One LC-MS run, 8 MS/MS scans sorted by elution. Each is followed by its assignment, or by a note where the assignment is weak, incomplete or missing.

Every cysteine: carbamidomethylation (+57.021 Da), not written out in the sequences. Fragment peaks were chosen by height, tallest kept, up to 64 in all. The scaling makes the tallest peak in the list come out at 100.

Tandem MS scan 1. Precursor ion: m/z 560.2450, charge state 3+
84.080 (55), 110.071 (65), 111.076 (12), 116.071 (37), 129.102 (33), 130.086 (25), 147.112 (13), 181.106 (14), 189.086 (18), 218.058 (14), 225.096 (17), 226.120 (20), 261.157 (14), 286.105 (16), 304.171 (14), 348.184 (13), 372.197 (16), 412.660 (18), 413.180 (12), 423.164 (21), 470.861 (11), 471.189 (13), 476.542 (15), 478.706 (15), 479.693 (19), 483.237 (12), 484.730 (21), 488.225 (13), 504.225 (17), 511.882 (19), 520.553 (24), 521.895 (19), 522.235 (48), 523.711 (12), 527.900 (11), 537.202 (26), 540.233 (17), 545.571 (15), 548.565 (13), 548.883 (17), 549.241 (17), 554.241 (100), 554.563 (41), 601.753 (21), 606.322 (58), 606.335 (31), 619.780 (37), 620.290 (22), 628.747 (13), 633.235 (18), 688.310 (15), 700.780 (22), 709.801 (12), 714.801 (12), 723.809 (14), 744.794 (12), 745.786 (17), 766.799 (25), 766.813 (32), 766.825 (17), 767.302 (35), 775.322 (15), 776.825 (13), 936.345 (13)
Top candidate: DTSHHDQDHPTFNK (likely, 75%)
Assignments:
84.080 55 immonium K-NH3
110.071 65 immonium H
111.076 12 immonium H M+1
116.071 37 ?
129.102 33 y1-H2O
130.086 25 y1-NH3
147.112 13 y1
181.106 14 ?
189.086 18 a2
218.058 14 ?
225.096 17 ?
226.120 20 ?
261.157 14 y2
286.105 16 b3-H2O
304.171 14 ?
348.184 13 ?
372.197 16 y6++
412.660 18 ?
413.180 12 ?
423.164 21 b4-H2O
470.861 11 ?
471.189 13 ?
476.542 15 ?
478.706 15 ?
479.693 19 ?
483.237 12 internal HPTF
484.730 21 y8-H2O++
488.225 13 ?
504.225 17 ?
511.882 19 ?
520.553 24 ?
521.895 19 ?
522.235 48 ?
523.711 12 ?
527.900 11 ?
537.202 26 b9++
540.233 17 ?
545.571 15 ?
548.565 13 ?
548.883 17 ?
549.241 17 ?
554.241 100 precursor-H2O+++
554.563 41 precursor-NH3+++
601.753 21 ?
606.322 58 y5
606.335 31 ?
619.780 37 y10++
620.290 22 ?
628.747 13 ?
633.235 18 ?
688.310 15 y11++
700.780 22 b12-H2O++
709.801 12 b12++
714.801 12 ?
723.809 14 ?
744.794 12 ?
745.786 17 ?
766.799 25 ?
766.813 32 b13++
766.825 17 ?
767.302 35 ?
775.322 15 ?
776.825 13 ?
936.345 13 b8

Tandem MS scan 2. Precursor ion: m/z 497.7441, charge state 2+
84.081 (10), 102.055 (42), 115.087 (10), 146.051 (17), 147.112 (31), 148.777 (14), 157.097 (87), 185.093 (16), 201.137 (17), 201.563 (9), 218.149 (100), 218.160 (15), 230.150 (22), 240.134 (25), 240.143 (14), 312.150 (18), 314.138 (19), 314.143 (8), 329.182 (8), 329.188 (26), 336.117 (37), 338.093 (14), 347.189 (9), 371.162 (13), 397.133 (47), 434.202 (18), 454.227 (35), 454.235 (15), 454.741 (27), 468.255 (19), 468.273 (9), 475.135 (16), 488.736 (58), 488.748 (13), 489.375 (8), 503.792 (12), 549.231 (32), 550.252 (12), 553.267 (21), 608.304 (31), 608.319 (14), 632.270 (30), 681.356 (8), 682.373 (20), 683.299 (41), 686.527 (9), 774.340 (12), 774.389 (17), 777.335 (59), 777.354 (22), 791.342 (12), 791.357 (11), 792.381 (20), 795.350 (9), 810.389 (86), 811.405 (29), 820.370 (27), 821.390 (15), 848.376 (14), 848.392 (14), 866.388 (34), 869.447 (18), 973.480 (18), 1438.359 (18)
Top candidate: SPELQAEAK with a sodium ion in place of a proton (+21.982 Da) (unlocalised) (probable, 90%)
From protein: Apolipoprotein A-II (APOA2, P02652)
Assignments:
84.081 10 immonium K-NH3
102.055 42 immonium E
115.087 10 ?
146.051 17 ?
147.112 31 y1
148.777 14 ?
157.097 87 a2
185.093 16 b2
201.137 17 ?
201.563 9 ?
218.149 100 y2
218.160 15 ?
230.150 22 ?
240.134 25 ?
240.143 14 ?
312.150 18 ?
314.138 19 ?
314.143 8 ?
329.182 8 y3-H2O
329.188 26 ?
336.117 37 b3
338.093 14 ?
347.189 9 y3
371.162 13 ?
397.133 47 ?
434.202 18 ?
454.227 35 y8++
454.235 15 ?
454.741 27 ?
468.255 19 ?
468.273 9 ?
475.135 16 ?
488.736 58 precursor-H2O++
488.748 13 ?
489.375 8 ?
503.792 12 ?
549.231 32 ?
550.252 12 ?
553.267 21 ?
608.304 31 ?
608.319 14 ?
632.270 30 ?
681.356 8 ?
682.373 20 ?
683.299 41 ?
686.527 9 ?
774.340 12 ?
774.389 17 ?
777.335 59 b7
777.354 22 ?
791.342 12 ?
791.357 11 ?
792.381 20 y7-H2O
795.350 9 ?
810.389 86 y7
811.405 29 ?
820.370 27 ?
821.390 15 ?
848.376 14 b8
848.392 14 ?
866.388 34 ?
869.447 18 ?
973.480 18 ?
1438.359 18 ?

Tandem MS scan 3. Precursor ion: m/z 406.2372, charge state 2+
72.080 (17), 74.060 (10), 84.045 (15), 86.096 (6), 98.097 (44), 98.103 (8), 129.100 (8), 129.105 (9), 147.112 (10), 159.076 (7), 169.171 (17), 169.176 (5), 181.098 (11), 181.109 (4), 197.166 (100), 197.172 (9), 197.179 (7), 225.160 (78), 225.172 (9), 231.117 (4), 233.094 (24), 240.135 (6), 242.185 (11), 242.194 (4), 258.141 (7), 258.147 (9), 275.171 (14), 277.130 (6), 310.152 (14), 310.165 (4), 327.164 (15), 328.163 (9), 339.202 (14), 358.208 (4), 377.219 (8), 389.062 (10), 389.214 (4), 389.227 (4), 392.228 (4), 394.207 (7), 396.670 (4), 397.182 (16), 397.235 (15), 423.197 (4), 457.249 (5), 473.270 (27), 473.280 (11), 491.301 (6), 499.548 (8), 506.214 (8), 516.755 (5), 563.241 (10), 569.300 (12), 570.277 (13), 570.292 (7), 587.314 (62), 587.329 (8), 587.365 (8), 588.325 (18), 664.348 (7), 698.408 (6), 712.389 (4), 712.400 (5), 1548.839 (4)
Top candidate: [Delta:H(2)C(2)]-VVNPTQK (unlikely, 35%)
Assignments:
72.080 17 immonium V
74.060 10 immonium T
84.045 15 immonium Q-NH3
86.096 6 ?
98.097 44 a1
98.103 8 ?
129.100 8 ?
129.105 9 ?
147.112 10 y1
159.076 7 ?
169.171 17 ?
169.176 5 ?
181.098 11 ?
181.109 4 ?
197.166 100 a2
197.172 9 ?
197.179 7 ?
225.160 78 b2
225.172 9 ?
231.117 4 ?
233.094 24 ?
240.135 6 ?
242.185 11 ?
242.194 4 ?
258.141 7 ?
258.147 9 y2-NH3
275.171 14 y2
277.130 6 ?
310.152 14 ?
310.165 4 ?
327.164 15 internal PTQ
328.163 9 ?
339.202 14 b3
358.208 4 y3-H2O
377.219 8 ?
389.062 10 ?
389.214 4 ?
389.227 4 ?
392.228 4 ?
394.207 7 ?
396.670 4 ?
397.182 16 ?
397.235 15 precursor-H2O++
423.197 4 ?
457.249 5 ?
473.270 27 y4
473.280 11 ?
491.301 6 ?
499.548 8 ?
506.214 8 ?
516.755 5 ?
563.241 10 ?
569.300 12 y5-H2O
570.277 13 ?
570.292 7 y5-NH3
587.314 62 y5
587.329 8 ?
587.365 8 ?
588.325 18 ?
664.348 7 ?
698.408 6 ?
712.389 4 ?
712.400 5 ?
1548.839 4 ?

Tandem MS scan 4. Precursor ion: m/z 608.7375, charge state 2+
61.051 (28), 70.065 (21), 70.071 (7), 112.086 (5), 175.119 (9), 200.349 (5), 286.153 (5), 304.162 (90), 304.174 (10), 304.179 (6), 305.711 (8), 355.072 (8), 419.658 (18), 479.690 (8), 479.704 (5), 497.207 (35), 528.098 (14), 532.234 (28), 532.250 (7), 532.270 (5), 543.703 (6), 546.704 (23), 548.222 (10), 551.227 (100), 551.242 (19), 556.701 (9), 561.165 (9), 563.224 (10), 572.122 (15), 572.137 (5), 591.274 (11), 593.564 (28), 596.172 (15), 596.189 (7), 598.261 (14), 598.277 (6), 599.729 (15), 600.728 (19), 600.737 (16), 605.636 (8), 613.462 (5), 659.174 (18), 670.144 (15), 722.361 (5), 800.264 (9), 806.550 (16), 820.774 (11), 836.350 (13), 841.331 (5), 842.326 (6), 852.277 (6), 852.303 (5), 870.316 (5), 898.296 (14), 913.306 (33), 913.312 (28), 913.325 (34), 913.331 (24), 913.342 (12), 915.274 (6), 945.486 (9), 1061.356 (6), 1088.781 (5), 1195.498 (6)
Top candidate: DNCCILDER with a sodium ion in place of a proton (+21.982 Da) (unlocalised) (probable, 90%)
From protein: Fibrinogen gamma chain (FGG, P02679)
Assignments:
61.051 28 ?
70.065 21 ?
70.071 7 ?
112.086 5 immonium R-NH3
175.119 9 y1
200.349 5 ?
286.153 5 y2-H2O
304.162 90 y2
304.174 10 ?
304.179 6 ?
305.711 8 ?
355.072 8 ?
419.658 18 ?
479.690 8 ?
479.704 5 ?
497.207 35 ?
528.098 14 ?
532.234 28 ?
532.250 7 ?
532.270 5 y4
543.703 6 ?
546.704 23 ?
548.222 10 ?
551.227 100 ?
551.242 19 ?
556.701 9 ?
561.165 9 ?
563.224 10 ?
572.122 15 b4
572.137 5 ?
591.274 11 ?
593.564 28 ?
596.172 15 ?
596.189 7 ?
598.261 14 ?
598.277 6 ?
599.729 15 precursor-H2O++
600.728 19 ?
600.737 16 ?
605.636 8 ?
613.462 5 ?
659.174 18 ?
670.144 15 ?
722.361 5 ?
800.264 9 ?
806.550 16 ?
820.774 11 ?
836.350 13 ?
841.331 5 ?
842.326 6 ?
852.277 6 ?
852.303 5 ?
870.316 5 ?
898.296 14 ?
913.306 33 ?
913.312 28 b7
913.325 34 ?
913.331 24 ?
913.342 12 ?
915.274 6 ?
945.486 9 ?
1061.356 6 ?
1088.781 5 ?
1195.498 6 ?

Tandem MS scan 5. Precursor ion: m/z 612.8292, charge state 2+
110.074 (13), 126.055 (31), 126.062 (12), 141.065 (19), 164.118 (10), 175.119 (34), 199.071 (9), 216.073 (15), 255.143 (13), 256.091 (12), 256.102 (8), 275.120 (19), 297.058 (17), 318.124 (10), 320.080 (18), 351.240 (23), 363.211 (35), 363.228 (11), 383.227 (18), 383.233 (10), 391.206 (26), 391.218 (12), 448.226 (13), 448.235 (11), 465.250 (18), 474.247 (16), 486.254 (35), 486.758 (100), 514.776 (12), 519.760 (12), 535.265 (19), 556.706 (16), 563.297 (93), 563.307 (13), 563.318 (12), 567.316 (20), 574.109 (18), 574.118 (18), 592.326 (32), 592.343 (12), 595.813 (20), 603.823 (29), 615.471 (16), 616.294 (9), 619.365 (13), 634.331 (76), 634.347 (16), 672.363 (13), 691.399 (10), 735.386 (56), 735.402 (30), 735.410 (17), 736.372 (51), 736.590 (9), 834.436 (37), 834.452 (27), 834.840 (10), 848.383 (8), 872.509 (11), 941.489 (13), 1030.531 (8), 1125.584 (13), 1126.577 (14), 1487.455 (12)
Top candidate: VPGHVTVSICR (confident, 99%)
Theoretical neutral mass: 1223.6445 Da; From protein: Alpha-2-macroglobulin (A2M, P01023)
Assignments:
110.074 13 immonium H
126.055 31 ?
126.062 12 ?
141.065 19 ?
164.118 10 ?
175.119 34 y1
199.071 9 ?
216.073 15 ?
255.143 13 ?
256.091 12 ?
256.102 8 ?
275.120 19 ?
297.058 17 ?
318.124 10 y2-NH3
320.080 18 ?
351.240 23 ?
363.211 35 a4
363.228 11 ?
383.227 18 ?
383.233 10 ?
391.206 26 b4
391.218 12 ?
448.226 13 ?
448.235 11 y3
465.250 18 ?
474.247 16 ?
486.254 35 y8++
486.758 100 ?
514.776 12 y9++
519.760 12 ?
535.265 19 y4
556.706 16 ?
563.297 93 y10++
563.307 13 ?
563.318 12 ?
567.316 20 ?
574.109 18 ?
574.118 18 ?
592.326 32 ?
592.343 12 ?
595.813 20 ?
603.823 29 precursor-H2O++
615.471 16 ?
616.294 9 ?
619.365 13 ?
634.331 76 y5
634.347 16 ?
672.363 13 ?
691.399 10 ?
735.386 56 y6
735.402 30 ?
735.410 17 ?
736.372 51 ?
736.590 9 ?
834.436 37 ?
834.452 27 y7
834.840 10 ?
848.383 8 ?
872.509 11 b9-H2O
941.489 13 ?
1030.531 8 ?
1125.584 13 y10
1126.577 14 ?
1487.455 12 ?

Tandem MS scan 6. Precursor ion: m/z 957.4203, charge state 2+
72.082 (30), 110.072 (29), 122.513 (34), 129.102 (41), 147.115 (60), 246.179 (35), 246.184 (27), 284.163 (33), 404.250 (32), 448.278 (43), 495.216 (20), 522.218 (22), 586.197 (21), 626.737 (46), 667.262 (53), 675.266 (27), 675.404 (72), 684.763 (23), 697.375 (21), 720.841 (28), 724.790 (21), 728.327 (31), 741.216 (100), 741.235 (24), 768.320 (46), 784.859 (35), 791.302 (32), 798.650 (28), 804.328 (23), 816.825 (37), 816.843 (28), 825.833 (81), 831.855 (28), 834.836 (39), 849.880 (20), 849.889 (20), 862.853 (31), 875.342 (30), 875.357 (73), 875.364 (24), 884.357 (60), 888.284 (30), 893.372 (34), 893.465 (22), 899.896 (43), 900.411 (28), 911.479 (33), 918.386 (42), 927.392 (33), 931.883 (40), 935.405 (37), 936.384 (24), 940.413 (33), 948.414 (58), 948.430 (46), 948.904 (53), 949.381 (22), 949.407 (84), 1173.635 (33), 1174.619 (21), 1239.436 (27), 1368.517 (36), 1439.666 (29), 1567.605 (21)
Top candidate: DTEEEDFHVDQVTTVK and a sodium ion in place of a proton (+21.982 Da), position not fixed by the fragments (probable, 90%)
From protein: Alpha-1-antitrypsin (SERPINA1, P01009)
Assignments:
72.082 30 immonium V
110.072 29 immonium H
122.513 34 ?
129.102 41 y1-H2O
147.115 60 y1
246.179 35 y2
246.184 27 ?
284.163 33 ?
404.250 32 ?
448.278 43 y4
495.216 20 ?
522.218 22 ?
586.197 21 ?
626.737 46 ?
667.262 53 ?
675.266 27 ?
675.404 72 y6
684.763 23 ?
697.375 21 ?
720.841 28 ?
724.790 21 b12-H2O++
728.327 31 ?
741.216 100 b6
741.235 24 ?
768.320 46 ?
784.859 35 y13++
791.302 32 ?
798.650 28 ?
804.328 23 ?
816.825 37 ?
816.843 28 ?
825.833 81 b14-H2O++
831.855 28 ?
834.836 39 b14++
849.880 20 ?
849.889 20 ?
862.853 31 ?
875.342 30 ?
875.357 73 ?
875.364 24 b15-H2O++
884.357 60 b15++
888.284 30 b7
893.372 34 ?
893.465 22 ?
899.896 43 y15++
900.411 28 ?
911.479 33 ?
918.386 42 ?
927.392 33 ?
931.883 40 ?
935.405 37 ?
936.384 24 ?
940.413 33 ?
948.414 58 precursor-H2O++
948.430 46 ?
948.904 53 precursor-NH3++
949.381 22 ?
949.407 84 precursor-NH3++ M+1
1173.635 33 y10
1174.619 21 ?
1239.436 27 b10
1368.517 36 ?
1439.666 29 y12
1567.605 21 b13

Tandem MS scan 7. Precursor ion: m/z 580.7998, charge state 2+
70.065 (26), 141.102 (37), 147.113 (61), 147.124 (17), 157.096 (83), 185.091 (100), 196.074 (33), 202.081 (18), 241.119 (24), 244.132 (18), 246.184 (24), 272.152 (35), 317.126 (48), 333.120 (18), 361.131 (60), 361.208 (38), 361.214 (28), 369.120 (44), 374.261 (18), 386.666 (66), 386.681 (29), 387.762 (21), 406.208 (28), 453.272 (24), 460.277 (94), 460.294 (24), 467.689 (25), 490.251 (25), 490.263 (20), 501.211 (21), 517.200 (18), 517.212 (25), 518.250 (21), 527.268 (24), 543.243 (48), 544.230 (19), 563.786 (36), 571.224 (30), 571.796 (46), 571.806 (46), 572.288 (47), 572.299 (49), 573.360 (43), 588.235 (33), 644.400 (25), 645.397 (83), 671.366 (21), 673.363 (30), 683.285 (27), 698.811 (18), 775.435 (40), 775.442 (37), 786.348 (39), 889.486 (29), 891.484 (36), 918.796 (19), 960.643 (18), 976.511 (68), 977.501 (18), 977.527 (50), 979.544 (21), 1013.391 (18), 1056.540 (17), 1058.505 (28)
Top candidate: [Delta:H(2)C(2)]-SASNMAIVDVK (likely, 70%)
Assignments:
70.065 26 ?
141.102 37 ?
147.113 61 y1
147.124 17 ?
157.096 83 a2
185.091 100 b2
196.074 33 ?
202.081 18 ?
241.119 24 ?
244.132 18 a3
246.184 24 y2
272.152 35 ?
317.126 48 internal NMA
333.120 18 internal SNM
361.131 60 ?
361.208 38 y3
361.214 28 ?
369.120 44 ?
374.261 18 ?
386.666 66 ?
386.681 29 ?
387.762 21 ?
406.208 28 ?
453.272 24 ?
460.277 94 y4
460.294 24 ?
467.689 25 ?
490.251 25 ?
490.263 20 ?
501.211 21 ?
517.200 18 ?
517.212 25 b5
518.250 21 ?
527.268 24 ?
543.243 48 ?
544.230 19 ?
563.786 36 ?
571.224 30 b6-NH3
571.796 46 precursor-H2O++
571.806 46 ?
572.288 47 precursor-NH3++
572.299 49 precursor-H2O++ M+1
573.360 43 y5
588.235 33 b6
644.400 25 y6
645.397 83 ?
671.366 21 ?
673.363 30 ?
683.285 27 ?
698.811 18 ?
775.435 40 y7
775.442 37 ?
786.348 39 ?
889.486 29 y8
891.484 36 ?
918.796 19 ?
960.643 18 ?
976.511 68 y9
977.501 18 ?
977.527 50 ?
979.544 21 ?
1013.391 18 ?
1056.540 17 ?
1058.505 28 ?

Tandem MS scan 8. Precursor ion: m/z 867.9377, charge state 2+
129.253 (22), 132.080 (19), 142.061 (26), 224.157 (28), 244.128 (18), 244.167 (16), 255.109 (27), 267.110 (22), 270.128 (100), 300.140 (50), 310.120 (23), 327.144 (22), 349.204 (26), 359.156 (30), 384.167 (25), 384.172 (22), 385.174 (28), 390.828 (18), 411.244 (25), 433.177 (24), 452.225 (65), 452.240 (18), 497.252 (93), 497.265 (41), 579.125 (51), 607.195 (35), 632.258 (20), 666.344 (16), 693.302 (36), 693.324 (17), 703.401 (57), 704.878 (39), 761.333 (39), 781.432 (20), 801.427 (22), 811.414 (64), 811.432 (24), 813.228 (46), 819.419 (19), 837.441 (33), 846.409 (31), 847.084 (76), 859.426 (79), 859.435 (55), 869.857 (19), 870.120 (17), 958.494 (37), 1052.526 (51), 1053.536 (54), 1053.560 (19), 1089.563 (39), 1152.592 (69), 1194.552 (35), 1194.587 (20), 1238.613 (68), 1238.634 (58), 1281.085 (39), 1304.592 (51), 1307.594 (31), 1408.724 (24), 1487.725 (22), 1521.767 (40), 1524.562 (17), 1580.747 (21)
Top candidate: [Delta:H(2)C(2)]-NWGLSVYADKPETTK (possible, 55%)
Assignments:
129.253 22 ?
132.080 19 ?
142.061 26 ?
224.157 28 ?
244.128 18 ?
244.167 16 ?
255.109 27 ?
267.110 22 ?
270.128 100 ?
300.140 50 ?
310.120 23 b2-NH3
327.144 22 b2
349.204 26 y3
359.156 30 ?
384.167 25 b3
384.172 22 ?
385.174 28 ?
390.828 18 ?
411.244 25 ?
433.177 24 ?
452.225 65 ?
452.240 18 ?
497.252 93 b4
497.265 41 ?
579.125 51 ?
607.195 35 ?
632.258 20 ?
666.344 16 ?
693.302 36 ?
693.324 17 ?
703.401 57 y6
704.878 39 y13++
761.333 39 ?
781.432 20 ?
801.427 22 ?
811.414 64 ?
811.432 24 ?
813.228 46 ?
819.419 19 ?
837.441 33 ?
846.409 31 b7
847.084 76 ?
859.426 79 precursor-NH3++
859.435 55 ?
869.857 19 ?
870.120 17 ?
958.494 37 ?
1052.526 51 y9
1053.536 54 y9 M+1
1053.560 19 ?
1089.563 39 ?
1152.592 69 ?
1194.552 35 ?
1194.587 20 ?
1238.613 68 ?
1238.634 58 y11
1281.085 39 ?
1304.592 51 ?
1307.594 31 ?
1408.724 24 y13
1487.725 22 b13
1521.767 40 ?
1524.562 17 ?
1580.747 21 ?

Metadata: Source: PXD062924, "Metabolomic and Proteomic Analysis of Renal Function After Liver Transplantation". This sample is of Homo sapiens origin. Serum digested with EasyPep kit; pooled serum depleted of HSA/immunoglobulin; reversed-phase AdvanceBio peptide mapping column, 0.1% formic acid/acetonitrile 51 min gradient; Agilent Q-TOF 6546, positive ESI, iterative MS/MS on pooled sample. The sample: run type: pooled QC; method: iterative MS/MS, 4 µl injection, HSA/immunoglobulin depleted. Digestion: trypsin. Fragmented by CID.